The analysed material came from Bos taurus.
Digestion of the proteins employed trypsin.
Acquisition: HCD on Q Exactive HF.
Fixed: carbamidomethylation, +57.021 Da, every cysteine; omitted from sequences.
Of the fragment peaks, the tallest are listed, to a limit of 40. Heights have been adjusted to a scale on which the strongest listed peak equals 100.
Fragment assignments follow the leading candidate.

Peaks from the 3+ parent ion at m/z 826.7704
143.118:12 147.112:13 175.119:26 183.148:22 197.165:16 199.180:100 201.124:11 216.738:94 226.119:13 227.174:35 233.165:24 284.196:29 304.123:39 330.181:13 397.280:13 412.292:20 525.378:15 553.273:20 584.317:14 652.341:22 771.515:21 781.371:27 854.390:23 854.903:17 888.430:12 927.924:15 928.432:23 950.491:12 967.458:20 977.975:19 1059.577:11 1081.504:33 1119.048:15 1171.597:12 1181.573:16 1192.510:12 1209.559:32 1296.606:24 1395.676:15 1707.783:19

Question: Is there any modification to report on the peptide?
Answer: No, none.

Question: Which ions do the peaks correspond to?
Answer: y1 +R 175.119, y4 +QYS 553.273, y5 +V 652.341, y6 +E 781.371, y7 +W 967.458, y8 +N 1081.504, y9 +Q 1209.559, y13 1707.783, y13²⁺ 854.390, y14²⁺ +F 927.924, y18²⁺ 1119.048, b4 412.292, b5 +L 525.378, b7 +VF 771.515, int. LGL 284.196, int. LGLL 397.280, y14²⁺ isotope 928.432

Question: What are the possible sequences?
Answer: KLGLLVFPYTHQNWEVQYSR
Match confidence: 99%
Probably co-isolated: LISQTGPVHAPIFTMSVEVDGSSFEASGPSKK, 4+, precursor 826.67. Ions: y1 147.112, b2 227.174, y9 950.491, y12 1181.573, y13 1296.606, y14 1395.676